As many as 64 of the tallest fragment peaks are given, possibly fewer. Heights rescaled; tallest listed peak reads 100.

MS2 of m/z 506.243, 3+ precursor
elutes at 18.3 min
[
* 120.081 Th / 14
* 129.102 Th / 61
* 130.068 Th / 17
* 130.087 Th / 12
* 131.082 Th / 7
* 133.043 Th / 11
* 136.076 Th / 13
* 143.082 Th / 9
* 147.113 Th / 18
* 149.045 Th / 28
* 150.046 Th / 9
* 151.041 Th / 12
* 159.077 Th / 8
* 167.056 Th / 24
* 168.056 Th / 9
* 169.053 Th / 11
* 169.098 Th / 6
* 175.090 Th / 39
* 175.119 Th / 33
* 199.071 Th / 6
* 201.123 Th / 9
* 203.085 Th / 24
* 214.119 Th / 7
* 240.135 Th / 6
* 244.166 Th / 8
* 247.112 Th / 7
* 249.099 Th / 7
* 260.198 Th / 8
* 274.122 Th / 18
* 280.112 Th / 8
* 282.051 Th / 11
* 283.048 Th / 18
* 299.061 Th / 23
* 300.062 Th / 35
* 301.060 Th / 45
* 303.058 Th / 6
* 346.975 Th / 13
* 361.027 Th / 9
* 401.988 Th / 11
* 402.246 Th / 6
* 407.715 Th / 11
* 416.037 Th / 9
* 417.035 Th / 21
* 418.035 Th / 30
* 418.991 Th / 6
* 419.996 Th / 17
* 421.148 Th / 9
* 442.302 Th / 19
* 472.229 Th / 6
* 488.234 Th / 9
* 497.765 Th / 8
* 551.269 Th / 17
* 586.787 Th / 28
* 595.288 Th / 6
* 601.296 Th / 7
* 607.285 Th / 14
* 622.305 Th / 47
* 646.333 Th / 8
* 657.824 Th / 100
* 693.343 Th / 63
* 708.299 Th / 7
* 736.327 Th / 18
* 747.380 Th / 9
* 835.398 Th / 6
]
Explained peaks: 175.119 is y_1 +R | 601.296 is y_5 | 407.715 is y_7²⁺ +GR | 472.229 is y_8²⁺ +E | 551.269 is y_10²⁺ +SA | 586.787 is y_11²⁺ +A | 622.305 is y_12²⁺ +A | 657.824 is y_13²⁺ +A | 693.343 is y_14²⁺ +A | 203.085 is b_2 +MA | 274.122 is b_3 +A | 607.285 is b_13²⁺ | 175.090 is a_2 | 214.119 is internal AAA
Best match: MAAAASAEGRPEAER
Est. probability: 0.99
Modified residues: none
Calculated monoisotopic mass: 1515.7100 Da
Bond coverage: 10 of 14
Residues whose order the peaks leave open: S6-A7, G9-R10, P11-A13

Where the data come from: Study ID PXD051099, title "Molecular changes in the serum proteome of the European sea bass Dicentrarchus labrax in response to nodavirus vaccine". In terms of species, the sample is from Dicentrarchus labrax. The study characterises the serum proteome of European sea bass by shotgun proteomics and compares serum from fish vaccinated against red-spotted grouper nervous necrosis nodavirus (RGNNV) with serum from unvaccinated fish. Sample details: material: blood serum. Cleaved with trypsin. For these measurements the instrument was Orbitrap Exploris 480.